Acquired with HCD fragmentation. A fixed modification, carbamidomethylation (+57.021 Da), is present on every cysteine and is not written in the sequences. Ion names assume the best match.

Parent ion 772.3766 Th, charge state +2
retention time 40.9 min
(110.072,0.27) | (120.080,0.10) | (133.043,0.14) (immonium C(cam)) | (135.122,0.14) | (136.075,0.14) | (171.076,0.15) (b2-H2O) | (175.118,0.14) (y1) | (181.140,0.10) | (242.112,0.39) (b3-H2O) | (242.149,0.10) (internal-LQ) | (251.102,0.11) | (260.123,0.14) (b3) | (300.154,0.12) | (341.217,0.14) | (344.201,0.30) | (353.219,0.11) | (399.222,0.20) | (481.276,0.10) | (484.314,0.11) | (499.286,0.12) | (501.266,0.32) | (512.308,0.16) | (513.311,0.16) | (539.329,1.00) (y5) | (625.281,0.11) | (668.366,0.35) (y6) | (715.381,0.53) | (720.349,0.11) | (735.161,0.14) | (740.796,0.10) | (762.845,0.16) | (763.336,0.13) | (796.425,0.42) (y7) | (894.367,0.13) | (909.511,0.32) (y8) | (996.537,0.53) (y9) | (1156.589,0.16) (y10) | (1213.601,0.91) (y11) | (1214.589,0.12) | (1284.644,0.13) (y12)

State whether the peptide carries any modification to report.
Negative.

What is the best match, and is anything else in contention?
TSAAGCSLQEPGPLR, firm

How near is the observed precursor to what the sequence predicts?
With a calculated m/z of 772.3803, the error comes to -4.8 ppm.

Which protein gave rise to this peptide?
Protein Shroom3 (SHROOM3, Q8TF72), residues 1099 to 1113.

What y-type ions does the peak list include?
y1, y5, y6, y7, y8, y9, y10, y11 and y12.